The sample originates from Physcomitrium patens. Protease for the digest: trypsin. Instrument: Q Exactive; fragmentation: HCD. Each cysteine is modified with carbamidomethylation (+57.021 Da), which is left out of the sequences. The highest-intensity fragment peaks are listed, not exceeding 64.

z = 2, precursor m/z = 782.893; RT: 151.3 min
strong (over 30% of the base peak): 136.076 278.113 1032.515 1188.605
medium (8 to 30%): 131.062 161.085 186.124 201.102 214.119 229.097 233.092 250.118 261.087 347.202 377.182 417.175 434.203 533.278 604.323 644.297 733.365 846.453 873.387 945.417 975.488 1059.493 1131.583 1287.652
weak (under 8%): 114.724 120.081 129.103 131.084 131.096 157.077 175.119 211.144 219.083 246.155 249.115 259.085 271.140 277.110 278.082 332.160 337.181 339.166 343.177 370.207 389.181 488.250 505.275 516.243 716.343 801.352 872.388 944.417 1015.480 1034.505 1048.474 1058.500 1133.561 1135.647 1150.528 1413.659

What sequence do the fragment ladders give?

The neutral mass calculated from the precursor m/z 782.893 and charge 2+ is 1563.771 Da.

With water plus a proton (19.018) as the starting point, the y ladder from the C-terminus reads:
y1 175.119: +156.101 = R
y2 246.155: +71.036 = A
y3 347.202: +101.047 = T
y5 604.323: +257.121 = a gap, perhaps A + W, or E + K, or E + Q
y6 733.365: +129.042 = E
y7 846.453: +113.088 = L/I
y8 975.488: +129.035 = E
y ion 1131.583: +156.095 = a gap, perhaps R, or G + V
y ion 1188.605: +57.022 = G
From the last y ion to the whole peptide (MH+): 376.17 = a gap, left open

From a start of one proton (1.007), the b ions read from the N-terminal end:
b2 278.113: +277.106 = a gap, perhaps N + Y
b3 377.182: +99.069 = V
b4 434.203: +57.021 = G
b5 533.278: +99.075 = V
b ion 1032.515: +499.237 = a gap, left open

The complement of y 975.488 lies 57.02 from b 533.278: G
The complement of y 604.323 lies 71.05 from b 1032.515: A
The complement of y 347.202 lies 186.07 from b 1032.515: W

Putting the steps together: [gap 277.106]VGVGELEAWTAR. This is not a full sequence. Each L may be isoleucine.

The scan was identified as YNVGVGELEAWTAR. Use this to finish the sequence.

277.106 = YN (calculated 277.106)
The peptide's calculated mass is 1563.768 Da.

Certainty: 99%
Identified fragments: 278.113 is b2, 1032.515 is b10, 136.076 is imm Y, 1188.605 is y11, 1287.652 is y12, 1131.583 is y10, 846.453 is y7, 604.323 is y5, 733.365 is y6, 261.087 is b2-NH3, 434.203 is b4, 377.182 is b3, 250.118 is a2, 214.119 is internal NV, 417.175 is b4-NH3, 186.124 is internal NV-CO, 347.202 is y3, 533.278 is b5, 975.488 is y8, 175.119 is y1, 271.140 is internal NVG, 944.417 is b9-NH3, 488.250 is y8++, 516.243 is b5-NH3, 505.275 is a5, 246.155 is y2, 370.207 is internal NVGV, 1015.480 is b10-NH3, 716.343 is y6-NH3